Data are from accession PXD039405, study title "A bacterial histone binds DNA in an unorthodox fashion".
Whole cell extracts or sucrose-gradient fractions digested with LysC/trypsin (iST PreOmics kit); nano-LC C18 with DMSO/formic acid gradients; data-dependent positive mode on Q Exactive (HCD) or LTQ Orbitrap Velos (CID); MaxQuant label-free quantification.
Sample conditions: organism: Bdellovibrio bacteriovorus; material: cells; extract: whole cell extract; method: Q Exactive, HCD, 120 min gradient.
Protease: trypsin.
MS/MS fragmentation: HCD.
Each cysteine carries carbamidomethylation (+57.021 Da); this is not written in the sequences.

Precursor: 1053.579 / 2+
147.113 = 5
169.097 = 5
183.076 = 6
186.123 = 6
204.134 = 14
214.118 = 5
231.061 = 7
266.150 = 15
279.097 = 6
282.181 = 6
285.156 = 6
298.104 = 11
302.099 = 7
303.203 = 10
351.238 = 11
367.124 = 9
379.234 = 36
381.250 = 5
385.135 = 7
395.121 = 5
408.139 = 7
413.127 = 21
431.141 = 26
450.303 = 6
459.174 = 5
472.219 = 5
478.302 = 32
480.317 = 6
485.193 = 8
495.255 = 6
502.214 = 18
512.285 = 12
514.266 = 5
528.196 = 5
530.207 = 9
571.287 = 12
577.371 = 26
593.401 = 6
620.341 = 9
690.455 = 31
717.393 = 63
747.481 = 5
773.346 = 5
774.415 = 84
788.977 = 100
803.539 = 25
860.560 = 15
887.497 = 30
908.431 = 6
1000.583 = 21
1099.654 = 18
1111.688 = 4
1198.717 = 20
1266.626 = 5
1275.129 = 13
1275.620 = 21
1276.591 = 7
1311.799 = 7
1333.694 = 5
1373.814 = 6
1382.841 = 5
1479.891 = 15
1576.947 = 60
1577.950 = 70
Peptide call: EADDVPPAIVVLIGPPGYVGK
ID confidence: 0.99
Could also be: none found
Mods: none; Theoretical neutral mass: 2105.1409 Da; Explained intensity: 77%; Protein: diguanylate cyclase (B9G79_14755, A0A1Z3NB86); Position in protein: 28-48; Protein's organism: Bdellovibrio bacteriovorus; Observed mass: 2105.143 Da; Residues the ladder does not order: E1-D4, P16-Y18
Assignments: y16^2 at 788.977, y8 at 774.415, y16 13C at 1577.950, y7 at 717.393, y16 at 1576.947, internal PPAI at 379.234, internal PPAIV at 478.302, y9 at 887.497, internal PPAIVV at 577.371, b4 at 431.141, y10 at 1000.583, b4-H2O at 413.127, y12 at 1198.717, y11 at 1099.654, a5 at 502.214, internal PPA at 266.150, y15 at 1479.891, y2 at 204.134, internal PPGYVG at 571.287, b3-H2O at 298.104, y3 at 303.203, y6 at 620.341, b5 at 530.207, y13 at 1311.799, internal DD at 231.061, internal ADD at 302.099, internal PAIVVL at 593.401, y2-H2O at 186.123, b9 at 908.431, b2-H2O at 183.076, internal PAI at 282.181, internal PAIVV at 480.317, internal PPGYV at 514.266, y1 at 147.113, y14 at 1382.841, internal PAIV at 381.250, internal PA at 169.097